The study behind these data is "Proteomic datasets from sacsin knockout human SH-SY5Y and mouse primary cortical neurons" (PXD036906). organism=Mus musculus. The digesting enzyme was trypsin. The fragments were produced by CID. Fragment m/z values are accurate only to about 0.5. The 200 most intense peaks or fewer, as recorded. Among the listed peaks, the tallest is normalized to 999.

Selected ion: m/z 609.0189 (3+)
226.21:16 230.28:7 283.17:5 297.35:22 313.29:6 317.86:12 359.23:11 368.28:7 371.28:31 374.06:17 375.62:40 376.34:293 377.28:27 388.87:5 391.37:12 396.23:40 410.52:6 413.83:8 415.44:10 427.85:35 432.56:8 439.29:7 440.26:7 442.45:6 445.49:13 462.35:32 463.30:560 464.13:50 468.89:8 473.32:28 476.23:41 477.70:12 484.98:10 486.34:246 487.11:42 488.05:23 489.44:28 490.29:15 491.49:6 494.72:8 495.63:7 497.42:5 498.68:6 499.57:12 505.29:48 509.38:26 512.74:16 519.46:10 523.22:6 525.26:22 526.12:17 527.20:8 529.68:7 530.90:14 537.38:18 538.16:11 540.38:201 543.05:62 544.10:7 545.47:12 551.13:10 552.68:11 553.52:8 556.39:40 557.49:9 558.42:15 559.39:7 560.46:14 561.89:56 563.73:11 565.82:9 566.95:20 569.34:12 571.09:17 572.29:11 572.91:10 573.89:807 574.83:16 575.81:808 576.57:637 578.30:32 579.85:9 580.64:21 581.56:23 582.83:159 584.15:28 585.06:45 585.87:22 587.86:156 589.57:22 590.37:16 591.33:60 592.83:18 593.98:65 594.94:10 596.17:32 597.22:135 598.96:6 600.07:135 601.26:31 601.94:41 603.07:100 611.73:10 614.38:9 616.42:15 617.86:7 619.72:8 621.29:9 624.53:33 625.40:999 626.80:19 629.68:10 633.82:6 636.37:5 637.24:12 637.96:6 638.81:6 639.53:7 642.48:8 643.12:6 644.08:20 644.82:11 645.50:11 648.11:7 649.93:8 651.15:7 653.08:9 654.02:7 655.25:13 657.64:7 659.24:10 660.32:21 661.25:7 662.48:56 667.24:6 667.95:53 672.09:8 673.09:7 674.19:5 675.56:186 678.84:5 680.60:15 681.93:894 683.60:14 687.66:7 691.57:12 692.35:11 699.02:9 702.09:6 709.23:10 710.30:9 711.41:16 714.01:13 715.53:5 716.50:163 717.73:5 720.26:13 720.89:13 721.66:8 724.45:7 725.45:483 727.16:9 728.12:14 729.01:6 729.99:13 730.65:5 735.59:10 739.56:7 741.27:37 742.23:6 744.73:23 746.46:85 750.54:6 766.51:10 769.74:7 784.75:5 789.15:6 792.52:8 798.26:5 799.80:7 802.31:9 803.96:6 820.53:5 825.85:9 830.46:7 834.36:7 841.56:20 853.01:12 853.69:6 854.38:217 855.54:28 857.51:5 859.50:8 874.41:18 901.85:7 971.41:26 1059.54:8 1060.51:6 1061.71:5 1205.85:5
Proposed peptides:
  (+229.16)-C(+57.02)HVDLPQAVISK(+229.16), confident, 99%
Calculated mass: 1824.0333 Da
Error: +0.8 ppm
Explained intensity: 55%
Bonds covered: 8 of 11
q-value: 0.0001
Protein match: dCTP pyrophosphatase 1 (Dctpp1, Q9QY93)
Residues: 110-121
Taxon: Mus musculus
Precursor neutral mass: 1824.035 Da
Peak labels:
* 376.34 = y1
* 463.30 = y2
* 675.56 = y4
* 746.46 = y5
* 486.34 = y7^2+
* 543.05 = y8^2+
* 741.27 = b4
* 371.28 = b4^2+
* 854.38 = b5
* 427.85 = b5^2+
* 476.23 = b6^2+
* 540.38 = b7^2+
* 575.81 = b8^2+
* 625.40 = b9^2+
* 681.93 = b10^2+
* 725.45 = b11^2+
* 716.50 = b11-18^2+
* 603.07 = parent-18^3+
* 377.28 = y1 iso1
* 464.13 = y2 iso1
* 742.23 = b4 iso1
* 855.54 = b5 iso1